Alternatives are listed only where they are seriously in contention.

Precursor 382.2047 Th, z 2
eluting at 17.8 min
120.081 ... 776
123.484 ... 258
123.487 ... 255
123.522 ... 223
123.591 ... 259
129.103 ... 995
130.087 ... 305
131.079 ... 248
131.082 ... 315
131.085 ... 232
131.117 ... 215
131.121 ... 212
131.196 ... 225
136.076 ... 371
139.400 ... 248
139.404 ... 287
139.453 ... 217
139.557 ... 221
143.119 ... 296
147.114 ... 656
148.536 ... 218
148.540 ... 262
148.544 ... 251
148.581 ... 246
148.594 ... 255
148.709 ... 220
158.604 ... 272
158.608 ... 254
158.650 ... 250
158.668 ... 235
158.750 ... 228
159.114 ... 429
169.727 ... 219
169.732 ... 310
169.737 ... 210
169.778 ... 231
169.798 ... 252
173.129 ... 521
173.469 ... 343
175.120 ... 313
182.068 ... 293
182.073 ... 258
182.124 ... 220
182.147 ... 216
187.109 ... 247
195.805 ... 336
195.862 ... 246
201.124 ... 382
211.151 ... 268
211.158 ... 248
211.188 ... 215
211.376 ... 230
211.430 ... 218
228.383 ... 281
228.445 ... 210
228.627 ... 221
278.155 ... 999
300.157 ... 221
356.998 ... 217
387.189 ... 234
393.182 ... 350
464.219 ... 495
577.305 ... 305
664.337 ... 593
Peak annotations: 147.114 [y1], 278.155 [y2], 393.182 [y3], 464.219 [y4], 577.305 [y5], 664.337 [y6], 187.109 [b2], 129.103 [y1-H2O], 130.087 [y1-NH3], 159.114 [a2], 300.157 [int. IAD], 387.189 [int. SIAD]
Top candidate: VSIADMK
Assignment confidence: 0.99
PTMs: none
Molecular formula: C32H58N8O11S
Calculated monoisotopic mass: 762.3946 Da
Precursor error: +0.4 ppm
Explained intensity: 29%
Backbone bonds with an ion: 6 of 6
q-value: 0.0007
Source protein: Homoserine dehydrogenase (hom, Q1Q4Z4)
Position in protein: 340-346
Taxon: Kuenenia stuttgartiensis
Residues whose order the peaks leave open: none

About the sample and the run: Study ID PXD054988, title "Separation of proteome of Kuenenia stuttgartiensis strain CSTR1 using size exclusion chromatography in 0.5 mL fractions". Sampled organism(s): Candidatus Kuenenia stuttgartensis. Sample details: run type: fraction series; strain: CSTR1; material: cell extract; extract: size exclusion fraction F18 (0.5 mL); fraction: F18. enzyme=trypsin. Fragmentation by HCD; spectra measured on Orbitrap Fusion.